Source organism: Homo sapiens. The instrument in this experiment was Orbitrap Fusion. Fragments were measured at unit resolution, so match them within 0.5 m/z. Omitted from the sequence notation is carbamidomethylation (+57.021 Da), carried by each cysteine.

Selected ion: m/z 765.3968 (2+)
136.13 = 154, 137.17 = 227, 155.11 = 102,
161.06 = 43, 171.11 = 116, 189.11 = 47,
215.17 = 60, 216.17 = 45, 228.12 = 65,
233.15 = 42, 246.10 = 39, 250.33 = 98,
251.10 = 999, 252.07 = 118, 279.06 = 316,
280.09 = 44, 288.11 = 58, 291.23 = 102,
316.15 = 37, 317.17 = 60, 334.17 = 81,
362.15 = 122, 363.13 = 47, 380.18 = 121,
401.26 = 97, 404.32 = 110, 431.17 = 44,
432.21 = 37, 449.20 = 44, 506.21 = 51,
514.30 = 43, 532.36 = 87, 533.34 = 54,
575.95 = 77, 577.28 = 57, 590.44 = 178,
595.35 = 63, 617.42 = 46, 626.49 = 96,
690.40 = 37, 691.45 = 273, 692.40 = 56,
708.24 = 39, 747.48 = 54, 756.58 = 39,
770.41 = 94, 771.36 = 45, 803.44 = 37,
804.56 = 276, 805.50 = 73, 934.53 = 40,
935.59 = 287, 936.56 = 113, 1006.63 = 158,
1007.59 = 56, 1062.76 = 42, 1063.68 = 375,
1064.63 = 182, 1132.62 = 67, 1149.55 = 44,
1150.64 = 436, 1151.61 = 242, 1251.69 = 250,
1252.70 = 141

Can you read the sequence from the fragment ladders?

In neutral form, the 2+ precursor at m/z 765.3968 has a mass of 1528.779 Da.

The y-ion series, read from the C-terminus, with a start of 19.018 (water plus a proton):
y ion 155.11: +136.09 = a gap (residues unknown)
y ion 291.23: +136.12 = a gap (residues unknown)
y ion 404.32: +113.09 = L/I
y ion 533.34: +129.02 = E
y ion 590.44: +57.10 = G
y ion 691.45: +101.01 = T
y ion 804.56: +113.11 = L/I
y ion 935.59: +131.03 = M
y ion 1006.63: +71.04 = A
y ion 1063.68: +57.05 = G
y ion 1150.64: +86.96 = S
y ion 1251.69: +101.05 = T
Step from the final y ion to the whole peptide (MH+): 278.10 = a gap, perhaps D + Y, or F + M, or M + M(+15.99)

b ions read from the N-terminal end; the starting point is a proton (1.007):
b2 279.06: +278.05 = a gap, perhaps D + Y, or F + M, or M + M(+15.99)
b3 380.18: +101.12 = T
b ion 595.35: +215.17 = a gap, perhaps K/Q + S, or N + T

From these steps alone: <278.05>TSGAMLTGEL<136.12><136.09>. I and L are not distinguished.

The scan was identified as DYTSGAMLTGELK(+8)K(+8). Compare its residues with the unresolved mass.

- DY: calculated 278.090, observed 278.05
- K(+8): calculated 136.109, observed 136.12
- K(+8): calculated 136.109, observed 136.09
Whole peptide: calculated 1528.778 Da, measured 1528.779.

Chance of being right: 0.99
Peak labels: 155.11 [y1 +K(+8)] | 291.23 [y2 +K(+8)] | 404.32 [y3 +L] | 533.34 [y4 +E] | 590.44 [y5 +G] | 691.45 [y6 +T] | 804.56 [y7 +L] | 935.59 [y8 +M] | 1006.63 [y9 +A] | 1063.68 [y10 +G] | 532.36 [y10++] | 1150.64 [y11 +S] | 575.95 [y11++] | 1251.69 [y12 +T] | 626.49 [y12++] | 279.06 [b2 +DY] | 380.18 [b3 +T] | 595.35 [b6 +SGA] | 137.17 [y1-H2O] | 1132.62 [y11-H2O] | 362.15 [b3-H2O] | 449.20 [b4-H2O] | 506.21 [b5-H2O] | 577.28 [b6-H2O] | 708.24 [b7-H2O] | 251.10 [a2] | 756.58 [precursor-H2O++] | 136.13 [Y immonium] | 692.40 [y6 isotope] | 805.50 [y7 isotope] | 936.56 [y8 isotope] | 1007.59 [y9 isotope] | 1064.63 [y10 isotope] | 1151.61 [y11 isotope] | 1252.70 [y12 isotope]